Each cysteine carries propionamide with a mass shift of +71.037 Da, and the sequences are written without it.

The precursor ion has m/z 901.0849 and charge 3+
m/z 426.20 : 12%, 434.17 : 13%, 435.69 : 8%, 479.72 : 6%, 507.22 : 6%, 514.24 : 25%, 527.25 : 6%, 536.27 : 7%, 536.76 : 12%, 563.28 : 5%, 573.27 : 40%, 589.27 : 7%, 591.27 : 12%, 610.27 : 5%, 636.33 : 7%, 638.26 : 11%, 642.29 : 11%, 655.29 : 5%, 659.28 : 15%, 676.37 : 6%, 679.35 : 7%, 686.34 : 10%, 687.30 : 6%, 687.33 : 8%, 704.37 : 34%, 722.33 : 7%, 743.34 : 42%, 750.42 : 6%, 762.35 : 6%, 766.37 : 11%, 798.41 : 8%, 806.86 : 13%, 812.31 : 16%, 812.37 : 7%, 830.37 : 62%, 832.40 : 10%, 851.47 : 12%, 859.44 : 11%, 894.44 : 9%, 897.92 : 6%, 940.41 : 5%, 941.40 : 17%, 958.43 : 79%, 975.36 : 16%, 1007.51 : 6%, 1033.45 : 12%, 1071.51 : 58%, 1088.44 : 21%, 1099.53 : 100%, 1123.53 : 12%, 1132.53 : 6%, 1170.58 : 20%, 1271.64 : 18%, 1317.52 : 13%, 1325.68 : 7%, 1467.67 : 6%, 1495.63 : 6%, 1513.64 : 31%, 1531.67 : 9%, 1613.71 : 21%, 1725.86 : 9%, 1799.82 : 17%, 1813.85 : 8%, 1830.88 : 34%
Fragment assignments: b5 at 434.17, y8(2+) at 479.72, y4 at 514.24, y9-H2O(2+) at 527.25, y9(2+) at 536.27, y11(2+) at 636.33, b7 at 638.26, y5 at 642.29, y6 at 743.34, y7-CH4SO at 766.37, b8 at 812.31, y7-H2O at 812.37, y7 at 830.37, y8-CH4SO at 894.44, y8-H2O at 940.41, y8-NH3 at 941.40, y8 at 958.43, b9 at 975.36, y9 at 1071.51, b10 at 1088.44, y10 at 1170.58, y11 at 1271.64, b12 at 1317.52, b14-CH4SO at 1467.67, b14-H2O at 1513.64, b14 at 1531.67, b15-NH3 at 1613.71
Rank 1: SAM[Oxidation]GAGFCYINDLTVIQSTQGM[Oxidation]YK
Assignment confidence: 0.99
Modified residues: oxidation on M3 and oxidation on M22 | Chemical formula: C116H181N29O39S3 | Calculated mass: 2700.2234 Da | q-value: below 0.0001 | Source protein: Glucose 1,6-bisphosphate synthase (PGM2L1, Q6PCE3) | Protein positions: 74-97 | Order not fixed by the main ion series: S1-A5, G6-F7, N11-D12, G21-K24

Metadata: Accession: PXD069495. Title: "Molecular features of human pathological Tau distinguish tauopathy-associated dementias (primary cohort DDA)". organism=Homo sapiens. Sample conditions: material: cerebral cortex; clinical group: chronic traumatic encephalopathy; extract: sarkosyl-insoluble fraction. The proteins were cleaved with trypsin. MS used: timsTOF Pro.